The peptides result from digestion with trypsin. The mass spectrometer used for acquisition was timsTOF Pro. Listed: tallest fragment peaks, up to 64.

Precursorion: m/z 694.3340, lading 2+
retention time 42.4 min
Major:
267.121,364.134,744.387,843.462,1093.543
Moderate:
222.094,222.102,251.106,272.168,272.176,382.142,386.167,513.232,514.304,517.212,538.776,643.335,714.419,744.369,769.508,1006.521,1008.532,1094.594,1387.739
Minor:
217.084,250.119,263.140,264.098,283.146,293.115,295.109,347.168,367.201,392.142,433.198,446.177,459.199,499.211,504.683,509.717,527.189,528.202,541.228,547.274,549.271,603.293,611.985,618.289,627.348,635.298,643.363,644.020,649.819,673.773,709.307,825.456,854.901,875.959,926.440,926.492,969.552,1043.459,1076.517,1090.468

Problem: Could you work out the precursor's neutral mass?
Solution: 1386.653 Da. Working: subtract the proton mass 1.00728 from the m/z, then multiply by 2.

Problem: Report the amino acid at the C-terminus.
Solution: R (arginine).

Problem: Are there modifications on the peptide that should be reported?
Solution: None.

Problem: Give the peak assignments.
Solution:
* 263.140 = int. YV
* 267.121 = a2
* 272.168 = y2
* 295.109 = b2
* 364.134 = b3-H2O
* 382.142 = b3
* 513.232 = int. YSYV
* 514.304 = y4
* 527.189 = b4-H2O
* 538.776 = y9-NH3^2
* 547.274 = y9^2
* 643.335 = y5
* 744.387 = y6
* 825.456 = y7-H2O
* 843.462 = y7
* 1006.521 = y8
* 1076.517 = y9-NH3
* 1093.543 = y9

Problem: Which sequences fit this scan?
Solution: MYSYVTEELPR (0.99)